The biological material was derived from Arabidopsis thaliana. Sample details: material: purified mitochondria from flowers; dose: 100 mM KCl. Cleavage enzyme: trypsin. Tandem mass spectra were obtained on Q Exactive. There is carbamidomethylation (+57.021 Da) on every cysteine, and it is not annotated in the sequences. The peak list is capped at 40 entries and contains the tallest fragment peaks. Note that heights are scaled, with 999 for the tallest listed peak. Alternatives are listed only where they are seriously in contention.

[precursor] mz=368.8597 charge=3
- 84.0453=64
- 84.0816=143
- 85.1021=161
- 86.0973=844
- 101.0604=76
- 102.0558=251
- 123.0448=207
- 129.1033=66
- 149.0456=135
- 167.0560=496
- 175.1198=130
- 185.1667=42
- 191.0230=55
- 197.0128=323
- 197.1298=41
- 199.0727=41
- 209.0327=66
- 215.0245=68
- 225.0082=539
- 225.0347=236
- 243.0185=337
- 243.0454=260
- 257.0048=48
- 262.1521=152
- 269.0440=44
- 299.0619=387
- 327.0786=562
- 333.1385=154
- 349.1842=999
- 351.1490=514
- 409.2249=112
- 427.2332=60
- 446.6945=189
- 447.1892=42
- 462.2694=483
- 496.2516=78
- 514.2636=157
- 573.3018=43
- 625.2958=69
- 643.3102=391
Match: KGPGSSEISSR - high
Formula: C44H77N15O18; Calculated monoisotopic mass: 1103.5571 Da; Bond coverage: 6 of 10; Order not fixed by the main ion series: K1-S5
Explained peaks: 84.0453 imm E-H2O | 84.0816 imm K-NH3 | 86.0973 imm L/I | 102.0558 imm E | 175.1198 y1+ | 262.1521 y2+ | 349.1842 y3+ | 409.2249 b5-H2O+ | 427.2332 b5+ | 462.2694 y4+ | 496.2516 b6-H2O+ | 514.2636 b6+ | 573.3018 y5-H2O+ | 625.2958 b7-H2O+ | 643.3102 b7+